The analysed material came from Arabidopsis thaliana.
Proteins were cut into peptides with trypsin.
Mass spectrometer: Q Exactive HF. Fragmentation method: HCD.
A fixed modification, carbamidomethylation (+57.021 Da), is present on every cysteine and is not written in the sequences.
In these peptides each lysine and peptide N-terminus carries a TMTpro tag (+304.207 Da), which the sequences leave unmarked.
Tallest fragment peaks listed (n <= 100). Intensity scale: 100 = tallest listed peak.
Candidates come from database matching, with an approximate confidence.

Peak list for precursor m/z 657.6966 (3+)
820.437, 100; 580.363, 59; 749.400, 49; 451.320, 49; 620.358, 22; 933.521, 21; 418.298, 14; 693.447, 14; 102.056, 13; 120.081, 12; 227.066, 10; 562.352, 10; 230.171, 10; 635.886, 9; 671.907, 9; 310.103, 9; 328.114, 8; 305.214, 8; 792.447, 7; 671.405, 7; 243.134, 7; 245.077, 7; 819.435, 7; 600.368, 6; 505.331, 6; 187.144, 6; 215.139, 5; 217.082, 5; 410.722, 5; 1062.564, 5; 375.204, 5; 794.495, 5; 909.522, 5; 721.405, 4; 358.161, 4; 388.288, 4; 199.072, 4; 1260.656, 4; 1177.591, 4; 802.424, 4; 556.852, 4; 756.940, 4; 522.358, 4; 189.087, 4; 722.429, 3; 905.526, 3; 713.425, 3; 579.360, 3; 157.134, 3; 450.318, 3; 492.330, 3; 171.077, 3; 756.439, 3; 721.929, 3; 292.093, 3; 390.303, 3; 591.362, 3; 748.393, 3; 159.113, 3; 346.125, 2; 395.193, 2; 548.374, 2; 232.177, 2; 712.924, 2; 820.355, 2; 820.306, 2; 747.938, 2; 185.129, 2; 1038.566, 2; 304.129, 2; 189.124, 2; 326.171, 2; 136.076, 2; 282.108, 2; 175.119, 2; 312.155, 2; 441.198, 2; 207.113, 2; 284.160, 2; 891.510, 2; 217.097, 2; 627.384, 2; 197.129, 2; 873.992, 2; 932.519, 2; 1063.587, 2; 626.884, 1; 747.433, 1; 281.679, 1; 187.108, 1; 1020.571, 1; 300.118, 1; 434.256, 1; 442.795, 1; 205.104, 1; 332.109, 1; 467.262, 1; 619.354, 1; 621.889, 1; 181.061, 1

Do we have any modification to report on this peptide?
None.

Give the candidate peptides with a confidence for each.
LSDEAIEDTLEK
Certainty: 0.99
Other candidates: none

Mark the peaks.
102.056: immonium E | 157.134: int(AI-CO) | 185.129: int(AI) | 187.144: int(TL-CO) | 189.087: int(DT-CO) | 197.129: int(TL-H2O) | 199.072: int(DT-H2O) | 215.139: int(TL) | 217.082: int(DT) | 227.066: int(DE-H2O) | 243.134: int(IE) | 245.077: int(DE) | 281.679: y2-H2O++ | 305.214: whole tag | 328.114: int(EDT-H2O) | 332.109: int(SDE) | 346.125: int(EDT) | 358.161: int(IED) | 390.303: a1 | 418.298: b1 | 451.320: y1 | 505.331: b2 | 562.352: y2-H2O | 580.363: y2 | 620.358: b3 | 693.447: y3 | 721.405: a4 | 749.400: b4 | 792.447: a5 | 794.495: y4 | 802.424: b5-H2O | 820.437: b5 | 891.510: y5-H2O | 905.526: a6 | 909.522: y5 | 933.521: b6 | 1038.566: y6 | 1062.564: b7 | 1177.591: b8

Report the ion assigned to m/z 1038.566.
m/z 1038.566, ion y6, the last 6 residues (EDTLEK), charge 1+.

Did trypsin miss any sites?
Count: 0.

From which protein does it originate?
Cullin-1 (CUL1, Q94AH6), residues 404 to 415 (not unique: other genes encoding it, 2).